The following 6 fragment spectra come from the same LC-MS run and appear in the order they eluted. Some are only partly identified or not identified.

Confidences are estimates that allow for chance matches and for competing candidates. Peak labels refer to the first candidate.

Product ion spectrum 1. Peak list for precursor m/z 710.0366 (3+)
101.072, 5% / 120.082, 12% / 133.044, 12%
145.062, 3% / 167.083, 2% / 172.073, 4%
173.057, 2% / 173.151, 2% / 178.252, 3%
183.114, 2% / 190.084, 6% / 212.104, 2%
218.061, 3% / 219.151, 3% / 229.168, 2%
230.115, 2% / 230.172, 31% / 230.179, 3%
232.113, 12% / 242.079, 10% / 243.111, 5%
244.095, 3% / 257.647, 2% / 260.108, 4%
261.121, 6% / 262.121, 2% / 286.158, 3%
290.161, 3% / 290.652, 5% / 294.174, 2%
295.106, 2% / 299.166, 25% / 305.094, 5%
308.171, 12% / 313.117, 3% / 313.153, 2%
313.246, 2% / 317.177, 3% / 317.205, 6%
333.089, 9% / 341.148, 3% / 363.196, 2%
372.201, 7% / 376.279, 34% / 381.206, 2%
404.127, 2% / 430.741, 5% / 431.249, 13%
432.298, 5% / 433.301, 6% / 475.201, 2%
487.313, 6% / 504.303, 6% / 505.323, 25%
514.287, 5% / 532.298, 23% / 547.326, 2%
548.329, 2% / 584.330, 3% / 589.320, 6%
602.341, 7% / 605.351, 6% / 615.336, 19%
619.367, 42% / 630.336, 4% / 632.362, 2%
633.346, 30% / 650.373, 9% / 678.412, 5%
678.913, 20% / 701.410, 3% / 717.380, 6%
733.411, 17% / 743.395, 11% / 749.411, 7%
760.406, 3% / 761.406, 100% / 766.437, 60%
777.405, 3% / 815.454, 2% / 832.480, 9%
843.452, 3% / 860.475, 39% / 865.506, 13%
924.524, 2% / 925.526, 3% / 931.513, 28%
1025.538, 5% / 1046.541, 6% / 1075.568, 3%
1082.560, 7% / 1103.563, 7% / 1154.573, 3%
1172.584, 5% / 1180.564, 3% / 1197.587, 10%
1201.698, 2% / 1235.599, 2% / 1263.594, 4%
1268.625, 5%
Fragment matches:
- Imm-Q, 101.07
- Imm-F, 120.08
- Imm-C(cam), 133.04
- int. N[Deamidated]G-CO, 145.06
- int. N[Deamidated]G, 173.06
- int. TQ-H2O, 212.10
- int. GC[Carbamidomethyl], 218.06
- int. TQ, 230.12
- intact tag, 230.17
- int. C[Carbamidomethyl]V-CO, 232.11
- int. NE, 244.10
- int. C[Carbamidomethyl]V, 260.11
- int. FN, 262.12
- b1, 317.21
- int. N[Deamidated]GC[Carbamidomethyl], 333.09
- y1, 376.28
- int. AN[Deamidated]GC[Carbamidomethyl], 404.13
- b2, 431.25
- y2-H2O, 487.31
- a3, 504.30
- y2, 505.32
- b3-H2O, 514.29
- b3, 532.30
- y3-NH3, 602.34
- a4, 605.35
- b4-H2O, 615.34
- y3, 619.37
- b4, 633.35
- a5, 733.41
- b5-H2O, 743.40
- y4-NH3, 749.41
- b5, 761.41
- y4, 766.44
- a6, 832.48
- b6-NH3, 843.45
- b6, 860.48
- y5, 865.51
- b7, 931.51
- y6, 1025.54
- b8, 1046.54
- a9, 1075.57
- y7, 1082.56
- b9, 1103.56
- y8-NH3, 1180.56
- y8, 1197.59
- a10, 1235.60
- b10, 1263.59
- y9, 1268.63
Sequence: [TMT6plex]-SNTTQVAN[Deamidated]GC[Carbamidomethyl]VFNEK[TMT6plex]
Confidence: firm
Mods: a TMT 6/10/11-plex tag on the N-terminus, deamidation on N8, carbamidomethylation on C10 and a TMT 6/10/11-plex tag on K15; Calculated monoisotopic mass: 2127.0672 Da; Error: +9.7 ppm; Share of listed intensity explained: 74%; Cleavages seen: 14 of 14; Protein match: Global transcriptional regulator CodY (codY, B8FRG7); Precursor neutral mass: 2127.088 Da

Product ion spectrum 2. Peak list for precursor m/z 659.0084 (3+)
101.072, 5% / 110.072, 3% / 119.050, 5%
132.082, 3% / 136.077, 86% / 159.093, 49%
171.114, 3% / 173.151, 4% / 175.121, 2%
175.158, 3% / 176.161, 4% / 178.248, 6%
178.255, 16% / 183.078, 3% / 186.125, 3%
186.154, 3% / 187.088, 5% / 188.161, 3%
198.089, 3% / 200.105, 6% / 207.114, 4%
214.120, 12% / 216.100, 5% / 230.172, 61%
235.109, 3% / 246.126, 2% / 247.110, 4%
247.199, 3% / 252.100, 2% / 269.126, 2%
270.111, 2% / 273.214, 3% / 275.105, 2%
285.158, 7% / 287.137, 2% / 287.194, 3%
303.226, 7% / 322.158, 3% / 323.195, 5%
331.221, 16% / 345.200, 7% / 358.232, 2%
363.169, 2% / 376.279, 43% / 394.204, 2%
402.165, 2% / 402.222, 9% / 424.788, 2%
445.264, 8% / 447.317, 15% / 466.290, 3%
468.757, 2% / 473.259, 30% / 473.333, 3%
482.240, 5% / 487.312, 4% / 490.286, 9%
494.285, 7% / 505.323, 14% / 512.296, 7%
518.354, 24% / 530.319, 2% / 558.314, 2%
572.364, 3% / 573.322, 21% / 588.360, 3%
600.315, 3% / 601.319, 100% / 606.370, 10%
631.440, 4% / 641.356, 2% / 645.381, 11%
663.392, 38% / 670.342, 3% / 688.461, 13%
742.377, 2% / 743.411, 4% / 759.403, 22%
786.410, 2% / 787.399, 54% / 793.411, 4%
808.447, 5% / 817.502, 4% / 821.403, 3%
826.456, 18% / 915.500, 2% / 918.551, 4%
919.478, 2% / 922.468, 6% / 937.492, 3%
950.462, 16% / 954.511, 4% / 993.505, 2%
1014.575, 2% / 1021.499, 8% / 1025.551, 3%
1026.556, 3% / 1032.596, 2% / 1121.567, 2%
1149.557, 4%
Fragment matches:
- Imm-Q, 101.07
- Imm-Y, 136.08
- Imm-W, 159.09
- int. AQ, 200.11
- int. YA-CO, 207.11
- intact tag, 230.17
- int. YA, 235.11
- y4-H2O^2+, 323.20
- b1, 345.20
- int. YAQ, 363.17
- y1, 376.28
- b2, 402.22
- a3, 445.26
- y6-H2O^2+, 468.76
- b3, 473.26
- y2-H2O, 487.31
- y2, 505.32
- a4, 573.32
- y3-H2O, 588.36
- b4, 601.32
- y3, 606.37
- y4-H2O, 645.38
- y4, 663.39
- a5, 759.40
- b5, 787.40
- y5-H2O, 808.45
- y5, 826.46
- a6, 922.47
- y6-NH3, 937.49
- b6, 950.46
- y6, 954.51
- a7, 993.51
- b7, 1021.50
- y7, 1025.55
- y7 M+1, 1026.56
- a8, 1121.57
- b8, 1149.56
Sequence: [TMT6plex]-N[Deamidated]GAQWYAQYGTEK[TMT6plex]
Confidence: firm
Mods: a TMT 6/10/11-plex tag on the N-terminus, deamidation on N1 and a TMT 6/10/11-plex tag on K13; Calculated monoisotopic mass: 1973.9889 Da; Error: +7.3 ppm; Share of listed intensity explained: 70%; Cleavages seen: 12 of 12; Protein match: NADH dehydrogenase (Quinone) (Dhaf_1397, B8FNS8); Precursor neutral mass: 1974.003 Da

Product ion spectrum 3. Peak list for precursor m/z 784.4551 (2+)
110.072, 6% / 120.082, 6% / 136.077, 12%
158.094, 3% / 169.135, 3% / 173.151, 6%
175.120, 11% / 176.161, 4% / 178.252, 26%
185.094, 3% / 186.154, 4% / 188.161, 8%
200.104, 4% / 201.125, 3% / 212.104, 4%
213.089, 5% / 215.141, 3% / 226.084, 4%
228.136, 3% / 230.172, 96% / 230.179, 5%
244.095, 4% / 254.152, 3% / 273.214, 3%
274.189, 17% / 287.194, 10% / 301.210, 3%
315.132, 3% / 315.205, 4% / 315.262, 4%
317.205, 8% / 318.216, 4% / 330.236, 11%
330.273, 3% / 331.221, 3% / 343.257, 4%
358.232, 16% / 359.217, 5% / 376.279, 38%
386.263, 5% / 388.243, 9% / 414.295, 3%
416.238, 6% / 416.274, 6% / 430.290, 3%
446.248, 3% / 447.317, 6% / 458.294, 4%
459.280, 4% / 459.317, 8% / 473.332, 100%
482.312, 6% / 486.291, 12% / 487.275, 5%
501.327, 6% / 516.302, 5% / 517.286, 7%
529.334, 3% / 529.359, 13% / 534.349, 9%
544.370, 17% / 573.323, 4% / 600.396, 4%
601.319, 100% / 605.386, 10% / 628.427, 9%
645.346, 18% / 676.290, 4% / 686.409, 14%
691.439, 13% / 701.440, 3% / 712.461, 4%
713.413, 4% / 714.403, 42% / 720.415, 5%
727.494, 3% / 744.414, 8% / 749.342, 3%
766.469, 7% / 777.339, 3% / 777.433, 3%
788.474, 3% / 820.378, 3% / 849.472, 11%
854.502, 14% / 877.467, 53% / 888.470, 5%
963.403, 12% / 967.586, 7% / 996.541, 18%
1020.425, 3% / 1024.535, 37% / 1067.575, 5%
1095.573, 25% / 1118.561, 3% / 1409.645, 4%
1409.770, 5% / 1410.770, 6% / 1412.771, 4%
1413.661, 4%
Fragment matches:
- Imm-F, 120.08
- Imm-Y, 136.08
- int. AQ, 200.10
- intact tag, 230.17
- int. QN[Deamidated], 244.10
- b1, 287.19
- int. AQN[Deamidated], 315.13
- a2, 330.24
- b2, 358.23
- y1, 376.28
- a3, 458.29
- y2, 473.33
- b3, 486.29
- y3, 544.37
- a4, 573.32
- b4, 601.32
- a5, 686.41
- y4, 691.44
- b5, 714.40
- a6, 849.47
- y5, 854.50
- b6, 877.47
- y6, 967.59
- a7, 996.54
- b7, 1024.54
- a8, 1067.58
- b8, 1095.57
Sequence: [TMT6plex]-GAQN[Deamidated]IYFAPK[TMT6plex]
Confidence: fair
Could also be: [TMT6plex]-GAQ[Deamidated]NIYFAPK[TMT6plex] (speculative)
Protein match: Putative cell wall binding repeat 2-containing protein (Dhaf_4483, B8FWI6); Precursor neutral mass: 1566.896 Da

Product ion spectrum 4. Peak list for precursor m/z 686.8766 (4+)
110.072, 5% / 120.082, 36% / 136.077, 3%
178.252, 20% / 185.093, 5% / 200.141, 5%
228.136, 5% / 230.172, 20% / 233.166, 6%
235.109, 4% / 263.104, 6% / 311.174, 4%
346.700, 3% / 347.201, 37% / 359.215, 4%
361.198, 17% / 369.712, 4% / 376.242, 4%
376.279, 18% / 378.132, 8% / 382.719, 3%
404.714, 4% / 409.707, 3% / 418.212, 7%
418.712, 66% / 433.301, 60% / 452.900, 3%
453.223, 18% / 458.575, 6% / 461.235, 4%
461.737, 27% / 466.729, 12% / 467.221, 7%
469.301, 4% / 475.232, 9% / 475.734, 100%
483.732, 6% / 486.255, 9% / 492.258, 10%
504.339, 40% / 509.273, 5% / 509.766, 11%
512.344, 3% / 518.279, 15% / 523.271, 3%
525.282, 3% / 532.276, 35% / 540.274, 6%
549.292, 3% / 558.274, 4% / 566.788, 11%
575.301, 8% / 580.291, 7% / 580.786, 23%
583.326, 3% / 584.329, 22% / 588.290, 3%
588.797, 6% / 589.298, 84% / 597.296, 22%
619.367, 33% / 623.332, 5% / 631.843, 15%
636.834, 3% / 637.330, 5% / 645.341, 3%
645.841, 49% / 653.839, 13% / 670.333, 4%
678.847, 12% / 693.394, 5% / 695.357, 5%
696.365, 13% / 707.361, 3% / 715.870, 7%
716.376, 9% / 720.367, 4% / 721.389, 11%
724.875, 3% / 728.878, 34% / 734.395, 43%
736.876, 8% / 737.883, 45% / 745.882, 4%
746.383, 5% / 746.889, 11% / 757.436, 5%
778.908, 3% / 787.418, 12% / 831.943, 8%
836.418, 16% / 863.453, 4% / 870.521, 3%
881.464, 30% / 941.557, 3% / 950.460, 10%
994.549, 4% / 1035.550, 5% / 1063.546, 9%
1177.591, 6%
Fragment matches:
- Imm-H, 110.07
- Imm-F, 120.08
- int. NL-CO, 200.14
- int. NL, 228.14
- intact tag, 230.17
- int. FD-CO, 235.11
- int. FD, 263.10
- b4-NH3^2+, 361.20
- b4^2+, 369.71
- y1, 376.28
- int. FDD, 378.13
- b5-NH3^2+, 418.71
- y2, 433.30
- b2-NH3, 469.30
- b6-NH3^2+, 475.73
- y3, 504.34
- b7-NH3^2+, 532.28
- b3-NH3, 584.33
- b8-NH3^2+, 589.30
- y4, 619.37
- b9-NH3^2+, 645.84
- b10-NH3^2+, 696.37
- b4-NH3, 721.39
- y5, 734.40
- b11-NH3^2+, 746.89
- b13-NH3^2+, 831.94
- b5-NH3, 836.42
- y6-H2O, 863.45
- y6, 881.46
- b6-NH3, 950.46
- y7, 994.55
- b8-NH3, 1177.59
Sequence: QK[TMT6plex]DHDNLNITTVAALFDDAGK[TMT6plex]
Confidence: good
Mods: a TMT 6/10/11-plex tag on K2 and a TMT 6/10/11-plex tag on K21; Calculated monoisotopic mass: 2743.4547 Da; Error: +8.2 ppm; Share of listed intensity explained: 57%; Cleavages seen: 8 of 20; Protein match: Peptidoglycan-binding LysM (Dhaf_2242, B8FSR2); Precursor neutral mass: 2743.477 Da

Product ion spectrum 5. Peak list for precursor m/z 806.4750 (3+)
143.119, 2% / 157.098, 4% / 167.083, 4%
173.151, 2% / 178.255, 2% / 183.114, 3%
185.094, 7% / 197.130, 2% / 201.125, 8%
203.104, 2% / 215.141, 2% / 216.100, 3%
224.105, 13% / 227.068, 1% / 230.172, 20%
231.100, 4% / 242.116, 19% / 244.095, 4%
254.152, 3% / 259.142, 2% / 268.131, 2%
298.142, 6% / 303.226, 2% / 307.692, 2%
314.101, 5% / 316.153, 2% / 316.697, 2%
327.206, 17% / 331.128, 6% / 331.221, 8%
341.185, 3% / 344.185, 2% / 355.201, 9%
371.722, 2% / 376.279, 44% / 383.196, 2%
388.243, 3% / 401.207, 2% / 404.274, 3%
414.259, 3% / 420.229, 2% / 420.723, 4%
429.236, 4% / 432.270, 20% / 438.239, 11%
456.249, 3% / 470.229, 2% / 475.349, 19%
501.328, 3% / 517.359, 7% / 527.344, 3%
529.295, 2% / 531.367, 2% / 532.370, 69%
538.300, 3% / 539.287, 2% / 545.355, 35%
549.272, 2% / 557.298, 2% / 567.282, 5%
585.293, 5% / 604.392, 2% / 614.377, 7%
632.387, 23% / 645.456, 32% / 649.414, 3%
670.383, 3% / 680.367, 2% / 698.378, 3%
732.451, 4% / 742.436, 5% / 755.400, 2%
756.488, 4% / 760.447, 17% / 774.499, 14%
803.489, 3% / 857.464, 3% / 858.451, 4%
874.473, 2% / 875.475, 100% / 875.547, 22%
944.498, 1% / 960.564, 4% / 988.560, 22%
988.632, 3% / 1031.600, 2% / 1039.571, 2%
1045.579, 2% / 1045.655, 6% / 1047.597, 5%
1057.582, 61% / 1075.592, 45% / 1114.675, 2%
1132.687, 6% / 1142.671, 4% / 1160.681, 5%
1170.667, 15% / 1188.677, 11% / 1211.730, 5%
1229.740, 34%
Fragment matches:
- int. GV, 157.10
- int. PS-H2O, 167.08
- int. LS-H2O, 183.11
- int. PS, 185.09
- int. TL-H2O, 197.13
- int. LS, 201.13
- int. TE-CO, 203.10
- int. TL, 215.14
- int. SQ, 216.10
- int. PSG-H2O, 224.11
- intact tag, 230.17
- int. TE, 231.10
- int. PSG, 242.12
- int. QD, 244.10
- int. DIS-H2O, 298.14
- a1, 303.23
- int. DIS, 316.15
- int. SQD, 331.13
- b1, 331.22
- int. LTE, 344.19
- int. IPSG, 355.20
- y1, 376.28
- int. GLTE, 401.21
- a2, 404.27
- b2-H2O, 414.26
- int. DISI, 429.24
- b2, 432.27
- int. PSGLT, 456.25
- y2, 475.35
- a3, 517.36
- b3-H2O, 527.34
- y3, 532.37
- b3, 545.36
- int. PSGLTE, 585.29
- a4, 604.39
- b4-H2O, 614.38
- b4, 632.39
- y4, 645.46
- a5, 732.45
- b5-H2O, 742.44
- y5-H2O, 756.49
- b5, 760.45
- y5, 774.50
- b6-H2O, 857.46
- b6-NH3, 858.45
- b6, 875.48
- y6, 875.55
- a7, 960.56
- b7, 988.56
- y7, 988.63
- y8, 1045.66
- a8, 1047.60
- b8-H2O, 1057.58
- b8, 1075.59
- y9-H2O, 1114.68
- y9, 1132.69
- a9, 1160.68
- b9-H2O, 1170.67
- b9, 1188.68
- y10-H2O, 1211.73
- y10, 1229.74
Sequence: [TMT6plex]-TTLSQDISIPSGLTELGVK[TMT6plex]
Confidence: firm
Mods: a TMT 6/10/11-plex tag on the N-terminus and a TMT 6/10/11-plex tag on K19; Calculated monoisotopic mass: 2416.3831 Da; Error: +8.3 ppm; Share of listed intensity explained: 87%; Cleavages seen: 18 of 18; Protein match: Iron-containing alcohol dehydrogenase (Dhaf_0514, B8FUT5); Precursor neutral mass: 2416.403 Da

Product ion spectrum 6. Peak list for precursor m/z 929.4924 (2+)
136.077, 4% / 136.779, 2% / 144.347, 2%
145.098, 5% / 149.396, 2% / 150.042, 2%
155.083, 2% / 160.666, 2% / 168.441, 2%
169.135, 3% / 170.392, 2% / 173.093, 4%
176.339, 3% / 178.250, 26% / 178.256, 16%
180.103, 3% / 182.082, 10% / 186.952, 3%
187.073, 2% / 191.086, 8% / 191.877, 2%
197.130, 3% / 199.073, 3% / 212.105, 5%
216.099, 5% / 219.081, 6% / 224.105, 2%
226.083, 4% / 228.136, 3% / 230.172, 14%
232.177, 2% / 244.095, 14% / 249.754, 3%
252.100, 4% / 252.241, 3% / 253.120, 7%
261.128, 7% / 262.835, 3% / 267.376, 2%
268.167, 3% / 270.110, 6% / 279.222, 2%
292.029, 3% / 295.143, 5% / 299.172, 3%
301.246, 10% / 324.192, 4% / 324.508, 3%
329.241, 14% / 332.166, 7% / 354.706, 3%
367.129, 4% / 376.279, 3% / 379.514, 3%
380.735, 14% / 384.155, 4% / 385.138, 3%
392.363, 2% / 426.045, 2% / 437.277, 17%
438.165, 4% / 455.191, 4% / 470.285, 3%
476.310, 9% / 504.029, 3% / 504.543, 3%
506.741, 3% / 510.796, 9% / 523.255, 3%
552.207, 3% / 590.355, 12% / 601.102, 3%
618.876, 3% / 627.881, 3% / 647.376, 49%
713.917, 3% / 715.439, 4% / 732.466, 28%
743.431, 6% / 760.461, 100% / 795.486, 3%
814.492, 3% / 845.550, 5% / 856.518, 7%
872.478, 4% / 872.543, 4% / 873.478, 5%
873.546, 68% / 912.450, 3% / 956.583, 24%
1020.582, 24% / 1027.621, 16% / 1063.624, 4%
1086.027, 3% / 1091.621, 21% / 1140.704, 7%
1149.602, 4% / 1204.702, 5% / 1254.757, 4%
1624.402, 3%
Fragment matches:
- Imm-Y, 136.08
- int. TA-CO, 145.10
- int. TA-H2O, 155.08
- int. TA, 173.09
- y1, 182.08
- int. EG, 187.07
- int. M[Oxidation]A-CO, 191.09
- int. NE-CO, 216.10
- int. M[Oxidation]A, 219.08
- int. NE-H2O, 226.08
- int. LN, 228.14
- intact tag, 230.17
- int. NE, 244.10
- y2, 253.12
- int. LM[Oxidation], 261.13
- int. ALN, 299.17
- a1, 301.25
- b1, 329.24
- int. LM[Oxidation]A, 332.17
- b2, 476.31
- b3, 590.36
- b4, 647.38
- a5, 732.47
- b5-NH3, 743.43
- b5, 760.46
- a6, 845.55
- b6-NH3, 856.52
- b6, 873.55
- b7-CH4SO, 956.58
- b7, 1020.58
- b8-CH4SO, 1027.62
- a8, 1063.62
- b8, 1091.62
- b9-CH4SO, 1140.70
- b9, 1204.70
- b10-CH4SO, 1254.76
Sequence: [TMT6plex]-VFNGLLM[Oxidation]ALNEGTAY
Confidence: firm
Mods: a TMT 6/10/11-plex tag on the N-terminus and oxidation on M7; Calculated monoisotopic mass: 1856.9545 Da; Error: +8.5 ppm; Share of listed intensity explained: 66%; Cleavages seen: 11 of 14; Protein match: Ig domain protein group 2 domain protein (Dhaf_4476, B8FWI0); Precursor neutral mass: 1856.970 Da

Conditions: The biological material was derived from Desulfitobacterium hafniense DCB-2. Recorded for this sample: strain: DCB-2; material: cells; extract: OFF-Gel peptide fraction; fraction: 01. Proteins were subjected to digestion with trypsin. Instrument used: Orbitrap Fusion Lumos. Fragmentation used: HCD.